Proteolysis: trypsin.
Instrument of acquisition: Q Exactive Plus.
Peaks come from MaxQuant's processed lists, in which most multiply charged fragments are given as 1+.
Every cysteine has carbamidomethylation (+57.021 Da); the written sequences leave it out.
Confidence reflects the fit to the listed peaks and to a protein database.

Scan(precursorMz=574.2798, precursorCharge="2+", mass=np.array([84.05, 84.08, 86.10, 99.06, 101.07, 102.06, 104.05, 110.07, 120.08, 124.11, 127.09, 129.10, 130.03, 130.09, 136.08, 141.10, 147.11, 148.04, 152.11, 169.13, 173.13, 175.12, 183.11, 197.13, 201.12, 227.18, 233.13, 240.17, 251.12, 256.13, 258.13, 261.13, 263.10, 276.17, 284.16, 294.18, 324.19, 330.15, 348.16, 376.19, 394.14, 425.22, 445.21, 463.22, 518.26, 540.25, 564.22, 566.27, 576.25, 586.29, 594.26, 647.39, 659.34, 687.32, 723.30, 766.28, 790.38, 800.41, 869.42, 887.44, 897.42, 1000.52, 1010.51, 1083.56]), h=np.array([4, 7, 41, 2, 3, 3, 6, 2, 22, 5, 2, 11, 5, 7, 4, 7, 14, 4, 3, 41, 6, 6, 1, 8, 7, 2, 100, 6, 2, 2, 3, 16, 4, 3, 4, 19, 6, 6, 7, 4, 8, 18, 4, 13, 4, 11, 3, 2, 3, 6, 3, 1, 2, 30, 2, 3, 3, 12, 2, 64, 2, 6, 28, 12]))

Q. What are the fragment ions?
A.
147.11  y1 +K
294.18  y2 +F
425.22  y3 +M
540.25  y4 +D
687.32  y5 +F
800.41  y6 +I
887.44  y7 +S
1000.52  y8 +I
261.13  b2 +M[Oxidation]I
348.16  b3 +S
129.10  y1-H2O
130.09  y1-NH3
276.17  y2-H2O
869.42  y7-H2O
197.13  b2-CH4SO
284.16  b3-CH4SO
330.15  b3-H2O
790.38  b7-CH4SO
233.13  a2
173.13  int(IS-CO)
183.11  int(IS-H2O)
201.12  int(IS)
263.10  int(FD)
376.19  int(IFD)
394.14  int(FDM)
463.22  int(SIFD)
84.08  imm(K-NH3)
86.10  imm(L/I)
104.05  imm(M)
120.08  imm(F)

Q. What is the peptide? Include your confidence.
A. M[Oxidation]ISIFDMFK
Match probability: 0.99
Alternatives: none

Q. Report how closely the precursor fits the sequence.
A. -0.3 ppm, based on a calculated m/z of 574.2799.

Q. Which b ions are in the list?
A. b2 and b3.

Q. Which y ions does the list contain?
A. y1, y2, y3, y4, y5, y6, y7 and y8.

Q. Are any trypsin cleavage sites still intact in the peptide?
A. Missed sites: 0.